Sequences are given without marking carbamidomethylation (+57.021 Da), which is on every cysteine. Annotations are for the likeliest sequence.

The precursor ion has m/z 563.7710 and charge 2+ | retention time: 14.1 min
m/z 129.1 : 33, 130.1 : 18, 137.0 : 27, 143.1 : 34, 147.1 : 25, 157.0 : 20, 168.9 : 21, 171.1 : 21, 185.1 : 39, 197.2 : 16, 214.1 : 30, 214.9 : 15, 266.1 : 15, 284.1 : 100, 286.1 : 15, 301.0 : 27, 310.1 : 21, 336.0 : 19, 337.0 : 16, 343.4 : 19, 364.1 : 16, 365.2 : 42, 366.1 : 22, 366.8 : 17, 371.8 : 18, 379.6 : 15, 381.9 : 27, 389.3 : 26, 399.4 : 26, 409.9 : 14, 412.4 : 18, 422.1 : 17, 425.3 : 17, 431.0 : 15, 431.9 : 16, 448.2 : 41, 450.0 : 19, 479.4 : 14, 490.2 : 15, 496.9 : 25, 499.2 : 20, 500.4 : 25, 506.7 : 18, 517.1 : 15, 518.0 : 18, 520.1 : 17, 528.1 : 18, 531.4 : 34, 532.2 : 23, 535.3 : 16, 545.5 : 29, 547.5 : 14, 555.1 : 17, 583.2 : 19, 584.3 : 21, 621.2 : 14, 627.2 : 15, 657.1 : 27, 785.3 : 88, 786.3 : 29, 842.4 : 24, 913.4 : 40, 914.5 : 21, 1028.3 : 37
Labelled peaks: 185.1 = y1+ +R[Label:13C(6)15N(4)]; 284.1 = y2+ +V; 528.1 = y4+ +ED; 657.1 = y5+ +E; 785.3 = y7+ +GA; 913.4 = y8+ +Q; 214.1 = b2+ +VN; 448.2 = y8-H2O++; 197.2 = b2-NH3+; 786.3 = y7+ 13C; 914.5 = y8+ 13C
Candidate peptides:
1) VNQGAEEDVR[Label:13C(6)15N(4)] (0.99)
Mods: a heavy SILAC label on R10
Molecular formula: C38[13C]6H73N11[15N]4O19
Calculated mass: 1125.5290 Da
Precursor error: -1.4 ppm
Explained intensity: 29%
Backbone bonds with an ion: 6 of 9
From protein: Phospho-2-dehydro-3-deoxyheptonate aldolase, tyrosine-inhibited (ARO4, P32449)
Position in protein: 15-24
Organism: Saccharomyces cerevisiae

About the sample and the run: Organism of origin: Saccharomyces cerevisiae. Recorded for this sample: material: chromatin fraction. The sample was digested using trypsin. MS2 spectra: HCD, acquired on Orbitrap Fusion. Low-resolution MS/MS; allow 0.5 m/z on fragment masses.